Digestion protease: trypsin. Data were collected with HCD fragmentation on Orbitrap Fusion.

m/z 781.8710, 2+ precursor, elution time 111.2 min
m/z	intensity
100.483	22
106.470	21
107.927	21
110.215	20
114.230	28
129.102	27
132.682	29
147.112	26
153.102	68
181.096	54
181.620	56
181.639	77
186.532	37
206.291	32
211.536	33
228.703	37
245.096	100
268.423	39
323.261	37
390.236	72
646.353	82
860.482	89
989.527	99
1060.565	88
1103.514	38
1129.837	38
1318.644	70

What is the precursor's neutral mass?
Applying (m/z − 1.00728) × 2 yields 1561.727 Da.

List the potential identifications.
PM(+15.99)EEAETIANASGVK
Est. probability: 0.99
Close rivals: none close

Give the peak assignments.
129.102 → y1-H2O+
147.112 → y1+
181.096 → b2-CH4SO+
245.096 → b2+
390.236 → y4+
646.353 → y7+
860.482 → y9+
989.527 → y10+
1060.565 → y11+
1318.644 → y13+

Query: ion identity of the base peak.
mz=245.096; ion=b2+; description=the first 2 residues (PM), charge 1+